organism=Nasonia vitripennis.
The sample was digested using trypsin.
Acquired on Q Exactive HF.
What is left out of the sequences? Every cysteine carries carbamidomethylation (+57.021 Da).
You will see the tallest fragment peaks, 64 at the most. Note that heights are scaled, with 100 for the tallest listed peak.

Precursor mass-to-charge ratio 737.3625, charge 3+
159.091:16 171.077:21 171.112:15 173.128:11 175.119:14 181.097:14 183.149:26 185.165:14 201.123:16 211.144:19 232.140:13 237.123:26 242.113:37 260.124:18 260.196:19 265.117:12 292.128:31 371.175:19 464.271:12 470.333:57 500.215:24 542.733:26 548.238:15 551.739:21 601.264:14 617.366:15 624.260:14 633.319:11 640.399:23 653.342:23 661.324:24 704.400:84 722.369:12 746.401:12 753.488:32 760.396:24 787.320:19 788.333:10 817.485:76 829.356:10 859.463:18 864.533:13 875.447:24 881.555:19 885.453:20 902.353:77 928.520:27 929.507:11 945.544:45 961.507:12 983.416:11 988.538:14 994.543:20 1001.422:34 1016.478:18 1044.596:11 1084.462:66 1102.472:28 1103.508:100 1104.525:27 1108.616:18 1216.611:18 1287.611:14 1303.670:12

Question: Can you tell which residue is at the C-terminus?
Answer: K (lysine).

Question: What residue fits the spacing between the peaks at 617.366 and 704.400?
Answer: A residue mass of 87.032, that of serine (S), matches the observed gap of 87.034.

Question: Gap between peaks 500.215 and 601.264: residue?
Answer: Peak-to-peak difference 101.049; matches threonine (T), residue mass 101.048.

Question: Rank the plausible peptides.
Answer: CPLETGEDVTYQLSM[+15.9949]PILK
Reliability: almost certain, 98%

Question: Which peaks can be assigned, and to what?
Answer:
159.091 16 unknown
171.077 21 unknown
171.112 15 unknown
173.128 11 internal VT-CO
175.119 14 unknown
181.097 14 unknown
183.149 26 internal PL-CO
185.165 14 unknown
201.123 16 internal VT
211.144 19 internal PL
232.140 13 unknown
237.123 26 internal TY-CO
242.113 37 unknown
260.124 18 unknown
260.196 19 y2+
265.117 12 internal TY
292.128 31 internal YQ
371.175 19 b3+
464.271 12 y8-H2O++
470.333 57 y4+
500.215 24 b4+
542.733 26 unknown
548.238 15 unknown
551.739 21 unknown
601.264 14 b5+
617.366 15 y5+
624.260 14 unknown
633.319 11 unknown
640.399 23 y6-CH4SO+
653.342 23 unknown
661.324 24 unknown
704.400 84 y6+
722.369 12 unknown
746.401 12 unknown
753.488 32 y7-CH4SO+
760.396 24 unknown
787.320 19 b7+
788.333 10 unknown
817.485 76 y7+
829.356 10 unknown
859.463 18 unknown
864.533 13 unknown
875.447 24 unknown
881.555 19 unknown
885.453 20 unknown
902.353 77 b8+
928.520 27 y8-NH3+
929.507 11 unknown
945.544 45 y8+
961.507 12 unknown
983.416 11 b9-H2O+
988.538 14 unknown
994.543 20 unknown
1001.422 34 b9+
1016.478 18 unknown
1044.596 11 unknown
1084.462 66 b10-H2O+
1102.472 28 b10+
1103.508 100 unknown
1104.525 27 unknown
1108.616 18 y9+
1216.611 18 unknown
1287.611 14 unknown
1303.670 12 unknown

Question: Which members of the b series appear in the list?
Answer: b3, b4, b5, b7, b8, b9 and b10.

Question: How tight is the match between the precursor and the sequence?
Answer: The mass error is +0.5 ppm, as the calculated m/z is 737.3622.